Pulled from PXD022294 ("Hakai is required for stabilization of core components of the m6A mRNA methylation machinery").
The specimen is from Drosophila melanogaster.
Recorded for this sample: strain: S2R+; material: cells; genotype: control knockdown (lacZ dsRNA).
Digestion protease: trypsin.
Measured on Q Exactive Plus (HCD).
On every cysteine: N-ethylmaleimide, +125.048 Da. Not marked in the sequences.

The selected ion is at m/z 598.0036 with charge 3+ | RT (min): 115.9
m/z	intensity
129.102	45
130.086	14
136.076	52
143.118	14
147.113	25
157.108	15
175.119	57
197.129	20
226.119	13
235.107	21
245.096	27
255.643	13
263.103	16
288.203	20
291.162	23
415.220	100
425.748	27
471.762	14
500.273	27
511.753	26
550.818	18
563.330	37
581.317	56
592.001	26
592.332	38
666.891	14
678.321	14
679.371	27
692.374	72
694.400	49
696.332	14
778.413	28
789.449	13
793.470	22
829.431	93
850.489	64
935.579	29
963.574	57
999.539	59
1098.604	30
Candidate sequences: {"RQPQALVGIHEQFLR": "99%"}
Modified residues: none; Calculated monoisotopic mass: 1790.9904 Da; Error: -0.8 ppm; Explained intensity: 74%; Bond coverage: 11 of 14; Protein match: Cullin-associated NEDD8-dissociated protein 1 (Cand1, Q9VKY2); Protein's organism: Drosophila melanogaster; Observed mass: 1790.989 Da
Matched peaks:
y1: 175.12
y2: 288.20
y4: 563.33
y5: 692.37
y6: 829.43
y6²⁺: 415.22
y7²⁺: 471.76
y8: 999.54
y8²⁺: 500.27
y9: 1098.60
b4²⁺: 255.64
b5: 581.32
b5²⁺: 291.16
b6: 694.40
b7: 793.47
b8: 850.49
b8²⁺: 425.75
b9: 963.57
b10²⁺: 550.82
b12²⁺: 679.37
y1-H2O: 157.11
a9: 935.58
prec-H2O³⁺: 592.00
prec-NH3³⁺: 592.33
internal QP: 226.12